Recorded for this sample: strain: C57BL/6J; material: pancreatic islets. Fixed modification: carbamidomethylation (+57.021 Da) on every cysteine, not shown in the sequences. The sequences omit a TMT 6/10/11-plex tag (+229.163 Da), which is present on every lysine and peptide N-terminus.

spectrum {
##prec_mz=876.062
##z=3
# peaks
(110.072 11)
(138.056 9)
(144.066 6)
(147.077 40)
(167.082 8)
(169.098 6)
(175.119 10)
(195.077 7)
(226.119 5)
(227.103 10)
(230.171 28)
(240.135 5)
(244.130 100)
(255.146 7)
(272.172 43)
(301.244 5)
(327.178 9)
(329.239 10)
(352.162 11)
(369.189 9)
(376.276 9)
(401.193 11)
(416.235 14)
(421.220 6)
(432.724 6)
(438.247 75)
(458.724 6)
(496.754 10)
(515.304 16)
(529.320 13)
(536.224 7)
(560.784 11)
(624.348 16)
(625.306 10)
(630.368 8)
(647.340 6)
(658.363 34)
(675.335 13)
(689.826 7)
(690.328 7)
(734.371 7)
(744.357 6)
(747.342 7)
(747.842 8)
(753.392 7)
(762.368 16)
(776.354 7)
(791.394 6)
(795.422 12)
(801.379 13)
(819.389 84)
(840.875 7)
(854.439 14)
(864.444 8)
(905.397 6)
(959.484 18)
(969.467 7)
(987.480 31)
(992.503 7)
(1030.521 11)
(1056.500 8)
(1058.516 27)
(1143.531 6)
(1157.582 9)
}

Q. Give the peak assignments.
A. y1 = 175.119, y2 = 272.172, y4 = 536.224, b1 = 329.239, b3 = 515.304, b4 = 675.335, b5 = 762.368, b6 = 819.389, b8 = 987.480, b9 = 1058.516, b10 = 1157.582, y2-NH3 = 255.146, y4-H3PO4 = 438.247, y6-H3PO4 = 624.348, y7-H3PO4 = 753.392, y8-H3PO4 = 854.439, y10-H3PO4 = 1056.500, y11-H3PO4 = 1143.531, b5-H2O = 744.357, b6-H2O = 801.379, b8-H2O = 969.467, a1 = 301.244, a4 = 647.340, a5 = 734.371, a6 = 791.394, a8 = 959.484, a9 = 1030.521, int PA = 169.098, int GPA = 226.119, int PAA = 240.135, intact tag = 230.171

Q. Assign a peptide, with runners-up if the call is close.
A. VGECSGPAAVNNSSDTESVPS(+79.97)PR - 0.99

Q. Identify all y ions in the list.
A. y1, y2 and y4.

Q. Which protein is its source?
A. Nuclear receptor corepressor 2 (Ncor2, Q9WU42), residues 730 to 752.

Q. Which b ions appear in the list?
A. b1, b3, b4, b5, b6, b8, b9 and b10.

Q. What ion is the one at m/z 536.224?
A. Ion: y4. m/z: 536.224. Corresponds to the last 4 residues (PSPR), charge 1+.